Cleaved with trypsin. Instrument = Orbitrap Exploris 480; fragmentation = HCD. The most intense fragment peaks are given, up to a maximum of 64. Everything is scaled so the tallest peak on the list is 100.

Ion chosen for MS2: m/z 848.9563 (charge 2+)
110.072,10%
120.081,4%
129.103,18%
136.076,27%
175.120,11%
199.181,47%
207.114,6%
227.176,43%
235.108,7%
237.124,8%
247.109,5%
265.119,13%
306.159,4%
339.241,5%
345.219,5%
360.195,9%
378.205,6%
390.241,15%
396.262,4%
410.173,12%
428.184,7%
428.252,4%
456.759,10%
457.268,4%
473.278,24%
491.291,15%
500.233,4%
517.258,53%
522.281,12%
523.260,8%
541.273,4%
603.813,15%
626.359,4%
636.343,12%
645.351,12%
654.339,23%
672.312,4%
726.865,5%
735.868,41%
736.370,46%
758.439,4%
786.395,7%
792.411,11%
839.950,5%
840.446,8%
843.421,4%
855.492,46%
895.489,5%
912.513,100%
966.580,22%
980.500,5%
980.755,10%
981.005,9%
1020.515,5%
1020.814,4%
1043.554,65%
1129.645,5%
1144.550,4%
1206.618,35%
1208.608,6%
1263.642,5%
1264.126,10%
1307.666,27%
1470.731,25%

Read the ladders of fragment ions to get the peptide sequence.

The 2+ precursor at m/z 848.9563 corresponds to a neutral mass of 1695.898 Da.

Take water plus a proton (19.018) as the start and read the y series from the C-terminus:
y1 175.120: +156.102 = R
y2 306.159: +131.039 = M
y4 517.258: +211.099 = a gap, perhaps N + P
y5 645.351: +128.093 = K
y6 758.439: +113.088 = L/I
y7 855.492: +97.053 = P
y8 912.513: +57.021 = G
y9 1043.554: +131.041 = M
y10 1206.618: +163.064 = Y
y11 1307.666: +101.048 = T
y12 1470.731: +163.065 = Y
The gap from the last y ion to the whole peptide (MH+) is 226.17, which corresponds to perhaps L/I + L/I

b series read N-terminus first; origin at a proton (1.007):
b2 227.176: +226.169 = perhaps L/I + L/I
b3 390.241: +163.065 = Y
b4 491.291: +101.050 = T

These steps get as far as [226.169]YTYMGPLK[211.099]MR, leaving the gaps open. I and L are not distinguished.

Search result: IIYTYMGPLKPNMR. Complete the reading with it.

226.169 = II (calculated 226.168)
211.099 = PN (calculated 211.096)
Whole peptide: calculated 1695.884 Da, measured 1695.898.

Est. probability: 0.99
Identified fragments: 175.120 y1, 306.159 y2, 517.258 y4, 645.351 y5, 758.439 y6, 855.492 y7, 428.252 y7++, 912.513 y8, 456.759 y8++, 1043.554 y9, 522.281 y9++, 1206.618 y10, 603.813 y10++, 1307.666 y11, 654.339 y11++, 1470.731 y12, 735.868 y12++, 792.411 y13++, 227.176 b2, 390.241 b3, 491.291 b4, 500.233 y4-NH3, 895.489 y8-NH3, 726.865 y12-H2O++, 473.278 b4-H2O, 636.343 b5-H2O, 199.181 a2, 839.950 precursor-H2O++, 840.446 precursor-NH3++, 237.124 int YT-CO, 247.109 int YT-H2O, 265.119 int YT, 339.241 int PLK, 360.195 int IYT-H2O, 378.205 int IYT, 396.262 int GPLK, 410.173 int YTY-H2O, 428.184 int YTY, 136.076 Y immonium, 736.370 y12++ isotope